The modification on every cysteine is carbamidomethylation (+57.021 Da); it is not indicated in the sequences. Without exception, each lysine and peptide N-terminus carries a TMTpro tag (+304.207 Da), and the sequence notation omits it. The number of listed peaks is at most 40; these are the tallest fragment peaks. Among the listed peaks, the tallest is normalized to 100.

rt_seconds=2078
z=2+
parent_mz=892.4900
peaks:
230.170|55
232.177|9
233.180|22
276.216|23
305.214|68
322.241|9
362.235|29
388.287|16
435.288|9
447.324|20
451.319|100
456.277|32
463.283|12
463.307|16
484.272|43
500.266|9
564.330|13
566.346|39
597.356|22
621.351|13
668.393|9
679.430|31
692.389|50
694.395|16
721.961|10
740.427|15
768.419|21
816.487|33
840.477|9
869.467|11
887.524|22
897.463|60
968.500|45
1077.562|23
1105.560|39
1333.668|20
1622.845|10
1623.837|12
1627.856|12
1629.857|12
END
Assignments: 451.319 (y1); 305.214 (cleaved tag); 897.463 (b6); 968.500 (b7); 566.346 (y2); 1105.560 (b8); 816.487 (y4); 679.430 (y3); 362.235 (b1); 1077.562 (a8); 887.524 (y5); 768.419 (b5); 1333.668 (b10); 740.427 (a5); 564.330 (b3); 621.351 (b4); 463.283 (b2); 869.467 (a6); 435.288 (a2)
Shortlist:
1. GTTGFEAHIDK (0.90)
Modified residues: only the fixed ones; Theoretical neutral mass: 1782.9761 Da; Bonds covered: 10 of 10; Protein's organism: Rattus norvegicus

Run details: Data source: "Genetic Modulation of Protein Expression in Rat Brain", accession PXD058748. Species sampled: Rattus norvegicus. Digestion was done with trypsin. These are HCD spectra acquired on Orbitrap Fusion.